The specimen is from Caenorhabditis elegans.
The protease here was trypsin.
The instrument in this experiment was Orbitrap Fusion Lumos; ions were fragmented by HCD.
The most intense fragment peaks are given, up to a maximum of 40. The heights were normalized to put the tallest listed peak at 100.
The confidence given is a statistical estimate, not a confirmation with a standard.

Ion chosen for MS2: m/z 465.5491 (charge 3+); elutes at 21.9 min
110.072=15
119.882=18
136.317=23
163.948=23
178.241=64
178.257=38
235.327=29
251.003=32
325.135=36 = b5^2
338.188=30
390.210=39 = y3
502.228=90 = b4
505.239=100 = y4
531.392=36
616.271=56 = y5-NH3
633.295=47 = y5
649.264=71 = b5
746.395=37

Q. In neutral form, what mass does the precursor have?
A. Multiplying (m/z − 1.00728) by 3 gives a neutral mass of 1393.625 Da.

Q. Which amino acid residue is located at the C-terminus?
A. The residue is arginine (R).

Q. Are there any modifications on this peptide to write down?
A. Yes. Modification list: oxidation on M5.

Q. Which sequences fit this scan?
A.
* SREEM[+15.9949]LQDQSR (99%)

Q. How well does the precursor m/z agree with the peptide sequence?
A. By calculation the m/z is 465.5491, which means an error of -0.1 ppm.

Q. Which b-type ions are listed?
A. b4 and b5.

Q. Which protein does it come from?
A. Myosin-2 (myo-2, P12845), residues 15 to 25.